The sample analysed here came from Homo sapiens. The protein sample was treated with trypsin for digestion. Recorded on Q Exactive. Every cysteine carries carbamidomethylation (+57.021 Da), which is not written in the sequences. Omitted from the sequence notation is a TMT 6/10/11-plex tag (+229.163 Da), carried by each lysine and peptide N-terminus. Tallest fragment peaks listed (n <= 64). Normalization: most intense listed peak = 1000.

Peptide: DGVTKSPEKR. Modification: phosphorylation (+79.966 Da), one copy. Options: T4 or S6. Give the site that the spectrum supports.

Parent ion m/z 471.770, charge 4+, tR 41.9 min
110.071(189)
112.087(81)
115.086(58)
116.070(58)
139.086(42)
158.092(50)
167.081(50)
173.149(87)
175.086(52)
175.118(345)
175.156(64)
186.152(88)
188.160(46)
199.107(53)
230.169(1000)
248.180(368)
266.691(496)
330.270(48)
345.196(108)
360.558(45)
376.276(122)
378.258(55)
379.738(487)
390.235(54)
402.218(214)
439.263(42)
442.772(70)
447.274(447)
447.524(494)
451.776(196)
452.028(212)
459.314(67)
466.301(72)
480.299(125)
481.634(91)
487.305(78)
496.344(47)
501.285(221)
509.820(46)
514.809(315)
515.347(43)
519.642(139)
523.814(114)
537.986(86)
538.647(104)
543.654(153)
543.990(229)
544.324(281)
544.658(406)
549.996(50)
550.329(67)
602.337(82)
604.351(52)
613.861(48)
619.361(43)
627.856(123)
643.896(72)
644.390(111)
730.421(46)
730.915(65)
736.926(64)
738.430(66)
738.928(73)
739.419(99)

ion(s): b5++ at 480.299 and b4 at 602.337 | fits: S6 | does not fit: T4. The site of modification is S6; the peptide is DGVTKS[+79.9663]PEKR.

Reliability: almost certain
Ions assigned: 175.118 y1; 266.691 y2++; 379.738 y4++; 345.196 b1; 402.218 b2; 501.285 b3; 602.337 b4; 480.299 b5++; 158.092 y1-NH3; 515.347 y2-NH3; 644.390 y3-NH3; 514.809 b6-H3PO4++; 627.856 b8-H3PO4++; 447.274 precursor-H3PO4++++; 112.087 R-NH3 immonium; 230.169 cleaved tag; 447.524 precursor-H3PO4++++ isotope